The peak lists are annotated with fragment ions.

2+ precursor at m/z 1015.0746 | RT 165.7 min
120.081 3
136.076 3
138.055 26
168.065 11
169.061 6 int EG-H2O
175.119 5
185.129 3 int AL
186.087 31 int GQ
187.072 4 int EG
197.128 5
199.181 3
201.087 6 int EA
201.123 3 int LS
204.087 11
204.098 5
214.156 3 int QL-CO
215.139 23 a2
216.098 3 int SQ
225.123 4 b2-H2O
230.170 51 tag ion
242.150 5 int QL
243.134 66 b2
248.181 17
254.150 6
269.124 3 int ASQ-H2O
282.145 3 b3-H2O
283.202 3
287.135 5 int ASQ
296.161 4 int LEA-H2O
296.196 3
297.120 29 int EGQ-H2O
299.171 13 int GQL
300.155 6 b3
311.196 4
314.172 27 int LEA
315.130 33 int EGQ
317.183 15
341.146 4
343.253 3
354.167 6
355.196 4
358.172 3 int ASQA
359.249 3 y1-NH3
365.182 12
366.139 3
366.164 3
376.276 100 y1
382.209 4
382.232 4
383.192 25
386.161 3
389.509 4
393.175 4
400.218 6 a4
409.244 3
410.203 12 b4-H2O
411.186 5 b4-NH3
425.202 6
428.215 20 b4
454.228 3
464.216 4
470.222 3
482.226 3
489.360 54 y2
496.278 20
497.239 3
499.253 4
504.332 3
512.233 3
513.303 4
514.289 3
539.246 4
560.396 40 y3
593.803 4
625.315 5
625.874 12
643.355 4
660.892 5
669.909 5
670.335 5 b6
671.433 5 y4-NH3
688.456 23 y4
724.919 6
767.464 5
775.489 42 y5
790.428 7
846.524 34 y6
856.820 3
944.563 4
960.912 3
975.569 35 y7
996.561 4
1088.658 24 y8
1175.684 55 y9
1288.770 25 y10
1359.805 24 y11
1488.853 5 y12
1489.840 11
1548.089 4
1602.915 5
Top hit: LEGQLEALSLEASQALK(tmt)
Posterior probability: 99%
Next best: nothing close
Modifications: a TMT 6/10/11-plex tag on K17 | Theoretical neutral mass: 2028.1306 Da | Cleavages seen: 15 of 16 | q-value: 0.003 | Organism: Homo sapiens | Order not shown by the fragments: L1-E2

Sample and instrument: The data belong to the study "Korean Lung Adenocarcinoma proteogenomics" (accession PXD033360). Organism: Homo sapiens. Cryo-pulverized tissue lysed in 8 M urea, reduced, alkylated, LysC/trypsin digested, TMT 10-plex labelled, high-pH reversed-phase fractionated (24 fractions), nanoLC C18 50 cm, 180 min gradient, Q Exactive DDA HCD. Experimental condition: material: lung tissue; clinical group: never-smoker lung adenocarcinoma without EGFR or ALK alteration; extract: tryptic peptides, high-pH reversed-phase fraction, global proteome; fraction: 4. Digestion of the proteins employed trypsin. Acquired on Q Exactive with HCD.